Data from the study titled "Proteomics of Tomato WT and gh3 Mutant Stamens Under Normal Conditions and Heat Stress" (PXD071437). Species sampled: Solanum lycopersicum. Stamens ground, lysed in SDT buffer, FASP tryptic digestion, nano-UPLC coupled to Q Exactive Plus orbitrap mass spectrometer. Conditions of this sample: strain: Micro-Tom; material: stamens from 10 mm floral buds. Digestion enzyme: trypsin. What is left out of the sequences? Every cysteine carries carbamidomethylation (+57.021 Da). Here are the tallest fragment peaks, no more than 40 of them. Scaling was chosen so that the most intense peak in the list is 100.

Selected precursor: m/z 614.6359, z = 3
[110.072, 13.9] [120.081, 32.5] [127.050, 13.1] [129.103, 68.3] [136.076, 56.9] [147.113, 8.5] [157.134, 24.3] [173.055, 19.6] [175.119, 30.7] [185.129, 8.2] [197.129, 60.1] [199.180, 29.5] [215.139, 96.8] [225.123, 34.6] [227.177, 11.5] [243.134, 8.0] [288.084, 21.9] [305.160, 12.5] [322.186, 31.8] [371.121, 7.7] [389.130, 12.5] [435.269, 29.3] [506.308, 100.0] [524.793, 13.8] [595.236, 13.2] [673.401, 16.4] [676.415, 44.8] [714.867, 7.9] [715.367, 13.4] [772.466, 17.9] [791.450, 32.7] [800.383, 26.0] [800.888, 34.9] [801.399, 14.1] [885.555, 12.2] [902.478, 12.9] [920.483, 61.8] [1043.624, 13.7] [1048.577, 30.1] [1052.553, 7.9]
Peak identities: 175.119 = y(1), 322.186 = y(2), 435.269 = y(3), 506.308 = y(4), 676.415 = y(6), 920.483 = y(8), 1048.577 = y(9), 524.793 = y(9)²⁺, 800.383 = y(14)²⁺, 243.134 = b(2), 305.160 = y(2)-NH3, 902.478 = y(8)-H2O, 225.123 = b(2)-H2O, 215.139 = a(2), 157.134 = internal-IA-CO, 173.055 = internal-GD, 185.129 = internal-IA, 288.084 = internal-GDD, 389.130 = internal-GDDT, 120.081 = immonium F, 136.076 = immonium Y, 800.888 = y(14)²⁺ 13C
Peptide call: ELGDDTYKEDGIALFR
Est. probability: 0.99
Elemental formula: C81H124N20O29
Share of listed intensity explained: 67%
Backbone bonds with an ion: 8 of 15
Protein's organism: Solanum lycopersicum
Measured neutral mass: 1840.886 Da